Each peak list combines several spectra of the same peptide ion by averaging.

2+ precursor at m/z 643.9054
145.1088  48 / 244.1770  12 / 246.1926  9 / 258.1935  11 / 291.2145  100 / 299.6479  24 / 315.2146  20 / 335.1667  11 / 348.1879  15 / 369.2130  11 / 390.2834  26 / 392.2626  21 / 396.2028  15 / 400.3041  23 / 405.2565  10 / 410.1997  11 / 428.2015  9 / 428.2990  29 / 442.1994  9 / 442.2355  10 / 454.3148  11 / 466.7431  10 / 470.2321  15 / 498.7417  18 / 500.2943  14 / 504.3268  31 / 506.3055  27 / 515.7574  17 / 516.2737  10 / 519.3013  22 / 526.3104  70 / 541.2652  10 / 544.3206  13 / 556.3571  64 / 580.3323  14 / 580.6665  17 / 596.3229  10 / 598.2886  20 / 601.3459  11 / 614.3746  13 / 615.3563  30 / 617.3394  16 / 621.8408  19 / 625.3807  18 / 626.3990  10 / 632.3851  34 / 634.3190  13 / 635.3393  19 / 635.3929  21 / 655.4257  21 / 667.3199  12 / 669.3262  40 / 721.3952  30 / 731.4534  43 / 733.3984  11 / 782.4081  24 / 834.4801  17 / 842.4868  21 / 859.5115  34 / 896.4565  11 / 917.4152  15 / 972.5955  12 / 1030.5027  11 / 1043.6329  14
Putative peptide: (itraq4)-VAIQVQNVK(itraq4) [99%]
Monoisotopic mass: 1285.7962 Da
Matched intensity: 46%
Stretches of unproven order: none
Peak identities: [(145.11, "whole tag"), (244.18, "b1"), (291.21, "y1"), (315.21, "b2"), (390.28, "y2"), (400.30, "a3"), (428.30, "b3"), (470.23, "internal-QVQN"), (504.33, "y3"), (556.36, "b4"), (614.37, "y4-H2O"), (615.36, "y4-NH3"), (632.39, "y4"), (635.39, "precursor-NH3²⁺"), (655.43, "b5"), (731.45, "y5"), (842.49, "y6-NH3"), (859.51, "y6"), (972.60, "y7"), (1043.63, "y8")]

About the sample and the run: Sample source (organism): Plasmodium falciparum. Peptide fragmentation: HCD.